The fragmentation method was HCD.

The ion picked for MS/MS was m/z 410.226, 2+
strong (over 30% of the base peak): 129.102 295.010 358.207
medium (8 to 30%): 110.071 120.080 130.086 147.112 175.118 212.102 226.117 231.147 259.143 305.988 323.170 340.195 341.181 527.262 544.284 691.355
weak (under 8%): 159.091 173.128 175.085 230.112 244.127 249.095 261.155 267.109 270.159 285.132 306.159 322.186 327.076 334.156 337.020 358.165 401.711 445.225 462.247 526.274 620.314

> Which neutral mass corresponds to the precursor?
818.437 Da, the result of (m/z minus 1.00728) times 2.

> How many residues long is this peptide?
Number of residues: 6.

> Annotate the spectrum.
147.112 y1+ +K, 261.155 y2+ +N, 358.207 y3+ +P, 544.284 y4+ +W, 691.355 y5+ +F, 462.247 b3+ +KFW, 129.102 y1-H2O+, 130.086 y1-NH3+, 244.127 y2-NH3+, 340.195 y3-H2O+, 341.181 y3-NH3+, 526.274 y4-H2O+, 527.262 y4-NH3+, 259.143 b2-NH3+, 445.225 b3-NH3+, 401.711 prec-NH3++, 120.080 imm. F, 159.091 imm. W

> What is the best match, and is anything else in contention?
KFWPNK
Probability correct: 0.99

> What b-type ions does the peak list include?
b3.

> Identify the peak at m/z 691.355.
Peak m/z 691.355 -> y5+: the last 5 residues (FWPNK), charge 1+.

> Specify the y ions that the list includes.
y1, y2, y3, y4 and y5.

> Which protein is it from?
Serpin B3 (SERPINB3, P29508), residues 199 to 204 (shared; other genes: 1).